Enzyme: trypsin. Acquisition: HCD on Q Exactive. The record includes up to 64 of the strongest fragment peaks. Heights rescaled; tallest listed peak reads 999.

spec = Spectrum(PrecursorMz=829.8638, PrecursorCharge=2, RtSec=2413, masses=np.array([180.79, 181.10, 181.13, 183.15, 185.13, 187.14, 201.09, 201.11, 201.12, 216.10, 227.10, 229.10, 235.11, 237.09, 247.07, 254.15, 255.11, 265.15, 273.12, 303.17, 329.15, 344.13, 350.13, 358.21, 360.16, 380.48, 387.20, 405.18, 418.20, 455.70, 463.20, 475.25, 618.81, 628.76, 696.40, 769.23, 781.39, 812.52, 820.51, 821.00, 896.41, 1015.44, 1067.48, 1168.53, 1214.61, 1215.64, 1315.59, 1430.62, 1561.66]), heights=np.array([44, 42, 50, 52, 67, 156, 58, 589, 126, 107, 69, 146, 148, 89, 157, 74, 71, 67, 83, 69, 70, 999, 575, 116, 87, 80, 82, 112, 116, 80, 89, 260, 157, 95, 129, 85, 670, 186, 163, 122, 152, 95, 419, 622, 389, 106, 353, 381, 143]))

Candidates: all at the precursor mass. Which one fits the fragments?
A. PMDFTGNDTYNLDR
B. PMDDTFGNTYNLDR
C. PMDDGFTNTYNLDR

Answer: A
Tally of matched b and y ions: 9 for A, 6 for B and 6 for C.

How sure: 99%
Ion assignments:
  201.11 a2
  229.10 b2
  247.07 internal MD
  273.12 y2-NH3
  344.13 b3
  781.39 y6
  896.41 y7
  1067.48 y9
  1168.53 y10
  1315.59 y11
  1430.62 y12
  1561.66 y13